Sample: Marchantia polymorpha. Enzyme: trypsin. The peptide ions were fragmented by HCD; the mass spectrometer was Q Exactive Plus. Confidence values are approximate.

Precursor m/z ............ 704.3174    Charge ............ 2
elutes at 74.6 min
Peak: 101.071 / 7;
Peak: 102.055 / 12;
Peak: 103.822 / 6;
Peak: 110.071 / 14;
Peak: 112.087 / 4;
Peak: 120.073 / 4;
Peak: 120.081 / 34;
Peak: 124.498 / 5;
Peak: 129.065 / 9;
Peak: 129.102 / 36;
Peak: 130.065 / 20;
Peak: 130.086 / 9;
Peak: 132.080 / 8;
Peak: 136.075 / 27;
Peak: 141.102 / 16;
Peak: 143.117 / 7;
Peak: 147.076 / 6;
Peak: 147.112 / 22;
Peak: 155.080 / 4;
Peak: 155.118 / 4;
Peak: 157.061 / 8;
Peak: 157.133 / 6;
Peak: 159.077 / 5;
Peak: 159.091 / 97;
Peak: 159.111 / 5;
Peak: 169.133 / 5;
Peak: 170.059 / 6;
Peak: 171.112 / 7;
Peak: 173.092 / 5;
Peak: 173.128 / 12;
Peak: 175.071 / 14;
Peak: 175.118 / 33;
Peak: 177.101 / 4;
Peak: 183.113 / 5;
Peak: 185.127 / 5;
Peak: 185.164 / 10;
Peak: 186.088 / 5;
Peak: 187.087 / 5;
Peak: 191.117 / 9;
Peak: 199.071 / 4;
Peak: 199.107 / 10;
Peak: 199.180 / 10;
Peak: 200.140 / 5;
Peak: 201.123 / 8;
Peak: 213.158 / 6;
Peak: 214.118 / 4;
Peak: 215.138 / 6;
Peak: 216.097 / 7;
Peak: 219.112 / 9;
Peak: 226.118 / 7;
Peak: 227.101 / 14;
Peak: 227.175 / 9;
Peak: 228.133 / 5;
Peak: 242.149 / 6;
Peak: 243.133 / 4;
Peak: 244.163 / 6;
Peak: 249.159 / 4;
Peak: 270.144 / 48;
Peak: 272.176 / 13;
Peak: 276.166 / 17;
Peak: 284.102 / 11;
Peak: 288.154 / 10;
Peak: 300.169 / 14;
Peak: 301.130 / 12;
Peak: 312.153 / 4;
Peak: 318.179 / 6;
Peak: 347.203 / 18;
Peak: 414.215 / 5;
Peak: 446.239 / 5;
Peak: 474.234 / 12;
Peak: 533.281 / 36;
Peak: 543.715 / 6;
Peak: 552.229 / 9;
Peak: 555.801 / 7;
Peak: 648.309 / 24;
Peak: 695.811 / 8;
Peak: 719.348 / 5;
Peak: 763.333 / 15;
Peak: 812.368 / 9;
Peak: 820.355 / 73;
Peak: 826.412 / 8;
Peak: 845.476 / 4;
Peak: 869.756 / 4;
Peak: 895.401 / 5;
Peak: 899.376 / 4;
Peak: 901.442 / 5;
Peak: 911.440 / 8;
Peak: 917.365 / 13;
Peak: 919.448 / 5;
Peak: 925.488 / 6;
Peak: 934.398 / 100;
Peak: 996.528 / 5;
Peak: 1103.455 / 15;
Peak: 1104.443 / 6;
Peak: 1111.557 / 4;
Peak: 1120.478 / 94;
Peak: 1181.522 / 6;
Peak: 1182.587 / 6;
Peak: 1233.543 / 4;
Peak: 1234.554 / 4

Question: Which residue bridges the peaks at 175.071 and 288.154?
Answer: The distance between the peaks is 113.083, which fits the residue mass of leucine or isoleucine (L/I), 113.084.

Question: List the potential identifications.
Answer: {"SSIWNGDDWATR": "99%"}

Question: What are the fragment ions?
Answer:
112.087	immonium R-NH3
147.076	a2
155.080	internal-AT-H2O
157.061	b2-H2O
159.091	immonium W
173.092	internal-AT
173.128	internal-SI-CO
175.071	b2
175.118	y1
183.113	internal-SI-H2O
201.123	internal-SI
270.144	b3-H2O
272.176	internal-IW-CO
276.166	y2
288.154	b3
300.169	internal-IW
301.130	internal-WN
347.203	y3
414.215	internal-IWN
446.239	a4
474.234	b4
533.281	y4
552.229	y9-NH3++
648.309	y5
763.333	y6
820.355	y7
917.365	y8-NH3
934.398	y8
1103.455	y9-NH3
1120.478	y9

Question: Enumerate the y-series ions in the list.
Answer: y1, y2, y3, y4, y5, y6, y7, y8 and y9.